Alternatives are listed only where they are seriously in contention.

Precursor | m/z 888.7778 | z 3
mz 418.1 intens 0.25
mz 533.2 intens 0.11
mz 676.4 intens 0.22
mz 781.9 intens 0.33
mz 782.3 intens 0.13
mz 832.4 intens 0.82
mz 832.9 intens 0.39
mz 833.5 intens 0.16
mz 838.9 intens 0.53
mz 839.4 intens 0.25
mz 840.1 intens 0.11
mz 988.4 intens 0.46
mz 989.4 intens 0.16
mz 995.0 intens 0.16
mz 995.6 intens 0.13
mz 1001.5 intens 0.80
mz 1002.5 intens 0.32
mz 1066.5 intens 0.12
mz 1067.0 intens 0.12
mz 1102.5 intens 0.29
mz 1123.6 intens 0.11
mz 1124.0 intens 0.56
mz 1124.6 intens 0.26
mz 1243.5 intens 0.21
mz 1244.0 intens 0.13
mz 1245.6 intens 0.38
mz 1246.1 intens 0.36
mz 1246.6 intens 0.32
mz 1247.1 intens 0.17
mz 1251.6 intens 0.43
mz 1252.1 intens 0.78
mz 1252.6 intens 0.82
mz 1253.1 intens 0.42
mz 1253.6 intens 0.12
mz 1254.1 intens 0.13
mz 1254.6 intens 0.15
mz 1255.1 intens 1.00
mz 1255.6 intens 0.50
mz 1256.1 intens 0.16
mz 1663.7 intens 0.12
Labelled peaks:
418.1,y3
533.2,y4
988.4,y8
1102.5,y9
1663.7,y11
832.4,y11++
995.0,y14++
676.4,b3
1001.5,b6
781.9,b8++
838.9,b9++
1067.0,b13++
1124.0,b14++
1245.6,b16++
989.4,y8 isotope
1002.5,b6 isotope
Top hit: [TMTpro]-PNC[Carbamidomethyl]PLDK[TMTpro]ENPTQEDQDR
Probability correct: 0.99
Modifications: a TMTpro tag on the N-terminus, carbamidomethylation on C3 and a TMTpro tag on K7
Molecular formula: C98[13C]14H180N28[15N]4O40S
Theoretical neutral mass: 2663.3106 Da
Matched intensity: 43%
Bond coverage: 7 of 16
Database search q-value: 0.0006
Precursor neutral mass: 2663.312 Da
Order not fixed by the main ion series: P1-C3, P4-D6, K7-E8, P10-E13, Q15-D16

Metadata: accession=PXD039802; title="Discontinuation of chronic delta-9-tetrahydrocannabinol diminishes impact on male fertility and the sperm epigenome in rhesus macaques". The sample originates from Macaca mulatta. Conditions of this sample: run type: fraction series; material: seminal fluid; mixed conditions: pre-THC, moderate THC, heavy THC and post-discontinuation samples plus pooled reference. Cleaved with trypsin. For these measurements the instrument was Orbitrap Fusion. MS2 resolution: low (0.5 m/z tolerance).